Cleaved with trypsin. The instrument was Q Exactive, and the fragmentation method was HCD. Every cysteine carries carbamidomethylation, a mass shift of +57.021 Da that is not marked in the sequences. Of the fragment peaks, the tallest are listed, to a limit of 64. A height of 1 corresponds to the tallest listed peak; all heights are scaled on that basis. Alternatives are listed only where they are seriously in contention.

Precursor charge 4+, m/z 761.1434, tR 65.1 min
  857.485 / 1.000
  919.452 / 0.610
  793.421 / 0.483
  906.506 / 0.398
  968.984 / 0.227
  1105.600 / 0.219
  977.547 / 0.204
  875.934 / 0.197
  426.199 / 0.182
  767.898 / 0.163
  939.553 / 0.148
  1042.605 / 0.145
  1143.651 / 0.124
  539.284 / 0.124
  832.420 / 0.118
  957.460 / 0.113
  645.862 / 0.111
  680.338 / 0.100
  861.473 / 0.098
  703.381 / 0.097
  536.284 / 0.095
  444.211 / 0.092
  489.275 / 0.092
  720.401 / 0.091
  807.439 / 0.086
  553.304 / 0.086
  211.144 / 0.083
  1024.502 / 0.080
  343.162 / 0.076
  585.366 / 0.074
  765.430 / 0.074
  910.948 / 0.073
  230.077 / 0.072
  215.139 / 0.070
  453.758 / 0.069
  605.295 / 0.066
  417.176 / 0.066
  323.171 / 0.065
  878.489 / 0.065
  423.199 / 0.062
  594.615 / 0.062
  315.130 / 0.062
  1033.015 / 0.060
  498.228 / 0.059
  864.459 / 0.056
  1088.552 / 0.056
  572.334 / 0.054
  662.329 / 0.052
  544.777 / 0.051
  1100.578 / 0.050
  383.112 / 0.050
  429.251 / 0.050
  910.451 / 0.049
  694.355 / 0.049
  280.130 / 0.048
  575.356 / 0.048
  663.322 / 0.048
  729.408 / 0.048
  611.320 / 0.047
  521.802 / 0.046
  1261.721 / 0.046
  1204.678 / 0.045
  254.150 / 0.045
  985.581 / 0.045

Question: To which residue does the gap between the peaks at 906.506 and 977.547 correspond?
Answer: That is a gap of 71.041, so it matches alanine (A) (residue mass 71.037).

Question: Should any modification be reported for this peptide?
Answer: None.

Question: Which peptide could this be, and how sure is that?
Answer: VDAHLSGLLAQVSSEEDFTGKPGQSTVLR, very high, 99%

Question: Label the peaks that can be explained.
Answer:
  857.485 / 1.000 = y8
  919.452 / 0.610 = y17²⁺
  793.421 / 0.483 = b8
  906.506 / 0.398 = b9
  968.984 / 0.227 = y18²⁺
  1105.600 / 0.219 = b11
  977.547 / 0.204 = b10
  875.934 / 0.197 = y16²⁺
  426.199 / 0.182 = ?
  767.898 / 0.163 = y14²⁺
  939.553 / 0.148 = ?
  1042.605 / 0.145 = y10
  1143.651 / 0.124 = y11
  539.284 / 0.124 = ?
  832.420 / 0.118 = y15²⁺
  957.460 / 0.113 = ?
  645.862 / 0.111 = y12²⁺
  680.338 / 0.100 = b7
  861.473 / 0.098 = ?
  703.381 / 0.097 = y13²⁺
  536.284 / 0.095 = b5
  444.211 / 0.092 = ?
  489.275 / 0.092 = b10²⁺
  720.401 / 0.091 = ?
  807.439 / 0.086 = ?
  553.304 / 0.086 = b11²⁺
  211.144 / 0.083 = ?
  1024.502 / 0.080 = y19-NH3²⁺
  343.162 / 0.076 = ?
  585.366 / 0.074 = ?
  765.430 / 0.074 = a8
  910.948 / 0.073 = y17-NH3²⁺
  230.077 / 0.072 = ?
  215.139 / 0.070 = ?
  453.758 / 0.069 = b9²⁺
  605.295 / 0.066 = ?
  417.176 / 0.066 = ?
  323.171 / 0.065 = ?
  878.489 / 0.065 = ?
  423.199 / 0.062 = b4
  594.615 / 0.062 = ?
  315.130 / 0.062 = ?
  1033.015 / 0.060 = y19²⁺
  498.228 / 0.059 = ?
  864.459 / 0.056 = ?
  1088.552 / 0.056 = ?
  572.334 / 0.054 = y11²⁺
  662.329 / 0.052 = b7-H2O
  544.777 / 0.051 = ?
  1100.578 / 0.050 = ?
  383.112 / 0.050 = ?
  429.251 / 0.050 = y8²⁺
  910.451 / 0.049 = y17-H2O²⁺
  694.355 / 0.049 = ?
  280.130 / 0.048 = ?
  575.356 / 0.048 = y5
  663.322 / 0.048 = ?
  729.408 / 0.048 = ?
  611.320 / 0.047 = ?
  521.802 / 0.046 = y10²⁺
  1261.721 / 0.046 = ?
  1204.678 / 0.045 = b12
  254.150 / 0.045 = ?
  985.581 / 0.045 = y9

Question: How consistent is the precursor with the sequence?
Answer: The m/z should be 761.1439 in theory, so the error is -0.7 ppm.